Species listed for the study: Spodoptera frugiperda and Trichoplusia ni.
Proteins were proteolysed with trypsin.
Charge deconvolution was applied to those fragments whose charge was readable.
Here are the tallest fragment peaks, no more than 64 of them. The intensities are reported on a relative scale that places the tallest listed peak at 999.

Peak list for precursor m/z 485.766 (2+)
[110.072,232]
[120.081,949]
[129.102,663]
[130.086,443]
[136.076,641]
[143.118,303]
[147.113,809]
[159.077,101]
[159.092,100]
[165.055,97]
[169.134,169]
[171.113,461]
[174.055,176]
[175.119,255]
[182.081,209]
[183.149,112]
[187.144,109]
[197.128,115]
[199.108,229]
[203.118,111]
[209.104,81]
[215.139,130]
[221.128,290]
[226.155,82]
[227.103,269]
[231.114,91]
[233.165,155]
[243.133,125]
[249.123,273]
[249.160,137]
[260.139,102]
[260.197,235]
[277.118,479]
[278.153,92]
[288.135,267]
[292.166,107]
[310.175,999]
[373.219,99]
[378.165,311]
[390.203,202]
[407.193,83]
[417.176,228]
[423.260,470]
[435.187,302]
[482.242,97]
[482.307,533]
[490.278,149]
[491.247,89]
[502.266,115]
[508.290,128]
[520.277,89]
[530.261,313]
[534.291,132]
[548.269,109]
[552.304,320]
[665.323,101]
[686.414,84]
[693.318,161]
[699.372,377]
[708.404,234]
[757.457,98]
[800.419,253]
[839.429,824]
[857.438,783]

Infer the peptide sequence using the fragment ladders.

In neutral form, the 2+ precursor at m/z 485.766 has a mass of 969.517 Da.

y series, reading in from the C-terminus, initial value water plus a proton (19.018):
y1 147.113: +128.095 = K
y2 310.175: +163.062 = Y
y3 423.260: +113.085 = L/I
y4 552.304: +129.044 = E
y5 699.372: +147.068 = F
y6 800.419: +101.047 = T
y7 857.438: +57.019 = G
From the last y ion to the whole peptide (MH+): 113.09 = L/I

b ladder as read from the N-terminus, with a proton (1.007) as the base:
b2 171.113: +170.106 = a gap that fits A + V, or G + L/I (order open)
b ion 548.269: +377.156 = a stretch of undetermined residues
From the last b ion to the whole peptide (MH+ - H2O): 404.25 = a stretch of undetermined residues

The peptide in the match is LGTFELYK, at 969.517 Da by calculation. The masses do not tell L from I, so that choice is not read from the ladders.

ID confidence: 0.99
Fragment ions: {"147.113": "y(1)", "310.175": "y(2)", "423.260": "y(3)", "552.304": "y(4)", "699.372": "y(5)", "800.419": "y(6)", "857.438": "y(7)", "171.113": "b(2)", "548.269": "b(5)", "129.102": "y(1)-H2O", "130.086": "y(1)-NH3", "292.166": "y(2)-H2O", "534.291": "y(4)-H2O", "839.429": "y(7)-H2O", "530.261": "b(5)-H2O", "143.118": "a(2)", "520.277": "a(5)", "159.077": "int GT", "215.139": "int EL-CO", "221.128": "int TF-CO", "231.114": "int TF-H2O", "243.133": "int EL", "249.123": "int TF", "277.118": "int FE", "378.165": "int TFE", "390.203": "int FEL", "435.187": "int GTFE", "491.247": "int TFEL", "120.081": "immonium F", "136.076": "immonium Y"}